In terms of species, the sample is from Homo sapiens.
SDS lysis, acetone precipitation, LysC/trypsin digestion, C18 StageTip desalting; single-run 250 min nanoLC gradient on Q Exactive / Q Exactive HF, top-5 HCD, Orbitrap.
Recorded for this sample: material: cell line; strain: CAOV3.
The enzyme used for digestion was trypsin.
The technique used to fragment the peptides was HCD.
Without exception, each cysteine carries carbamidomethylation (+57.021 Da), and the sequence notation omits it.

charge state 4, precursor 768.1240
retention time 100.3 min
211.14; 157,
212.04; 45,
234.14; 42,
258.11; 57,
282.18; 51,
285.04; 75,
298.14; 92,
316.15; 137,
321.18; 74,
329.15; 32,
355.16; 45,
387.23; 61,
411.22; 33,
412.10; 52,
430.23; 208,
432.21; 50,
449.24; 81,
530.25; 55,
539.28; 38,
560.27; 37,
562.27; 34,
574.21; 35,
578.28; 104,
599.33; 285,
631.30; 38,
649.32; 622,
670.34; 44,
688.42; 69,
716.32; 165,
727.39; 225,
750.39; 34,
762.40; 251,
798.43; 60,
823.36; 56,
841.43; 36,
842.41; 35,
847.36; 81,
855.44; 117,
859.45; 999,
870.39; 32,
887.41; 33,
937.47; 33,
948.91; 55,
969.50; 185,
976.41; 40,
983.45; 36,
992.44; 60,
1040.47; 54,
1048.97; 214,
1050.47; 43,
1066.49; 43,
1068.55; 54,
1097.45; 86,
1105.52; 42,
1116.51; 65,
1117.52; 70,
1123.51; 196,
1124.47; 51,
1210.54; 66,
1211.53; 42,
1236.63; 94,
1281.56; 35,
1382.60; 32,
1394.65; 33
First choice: LSDVDANTAIKHEEQSNEDIPIAEQSSK selected as M+1 (0.90)
Modifications: none; Theoretical neutral mass: 3067.4582 Da; Bond coverage: 11 of 27; Protein's organism: Homo sapiens; Observed mass: 3068.467 Da (M+1 peak); Residues whose order the peaks leave open: L1-D3, V4-D5, A6-A9, I10-D19, S27-K28
Matched peaks:
234.14 y2+
321.18 y3+
449.24 y4+
578.28 y5+
649.32 y6+
762.40 y7+
859.45 y8+
430.23 y8++
316.15 b3+
530.25 b5+
887.41 b9+
1048.97 b19++
1105.52 b20++
432.21 y4-NH3+
560.27 y5-H2O+
631.30 y6-H2O+
298.14 b3-H2O+
870.39 b9-NH3+
1040.47 b19-NH3++
211.14 internal IP
258.11 internal EQ
282.18 internal PIA
329.15 internal AEQ
411.22 internal PIAE
539.28 internal PIAEQ